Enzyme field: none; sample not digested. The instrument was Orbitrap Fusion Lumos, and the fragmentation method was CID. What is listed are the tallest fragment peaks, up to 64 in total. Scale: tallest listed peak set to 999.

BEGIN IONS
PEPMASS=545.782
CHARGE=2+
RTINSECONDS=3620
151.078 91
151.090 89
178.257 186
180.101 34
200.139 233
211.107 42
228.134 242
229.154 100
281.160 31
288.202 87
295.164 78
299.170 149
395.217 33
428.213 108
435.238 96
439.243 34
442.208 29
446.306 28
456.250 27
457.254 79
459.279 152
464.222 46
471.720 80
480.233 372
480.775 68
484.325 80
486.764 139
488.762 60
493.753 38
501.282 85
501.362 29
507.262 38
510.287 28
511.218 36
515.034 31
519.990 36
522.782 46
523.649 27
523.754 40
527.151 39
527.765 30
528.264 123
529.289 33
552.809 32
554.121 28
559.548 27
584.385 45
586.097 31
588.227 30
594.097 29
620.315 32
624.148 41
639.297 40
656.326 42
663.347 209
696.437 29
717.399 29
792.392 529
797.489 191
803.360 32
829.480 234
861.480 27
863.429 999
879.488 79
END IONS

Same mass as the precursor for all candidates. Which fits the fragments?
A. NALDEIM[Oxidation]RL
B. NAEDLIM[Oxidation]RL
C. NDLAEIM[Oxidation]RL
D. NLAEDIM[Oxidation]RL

D

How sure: 99%
Peak annotations: y2 = 288.202, y3 = 435.238, y5 = 663.347, y6 = 792.392, y7 = 863.429, y8²⁺ = 488.762, b2 = 228.134, b3 = 299.170, b4 = 428.213, b6 = 656.326, b7 = 803.360, b8²⁺ = 480.233, y4-CH4SO = 484.325, b2-NH3 = 211.107, b3-H2O = 281.160, b6-NH3 = 639.297, b8-NH3²⁺ = 471.720, a2 = 200.139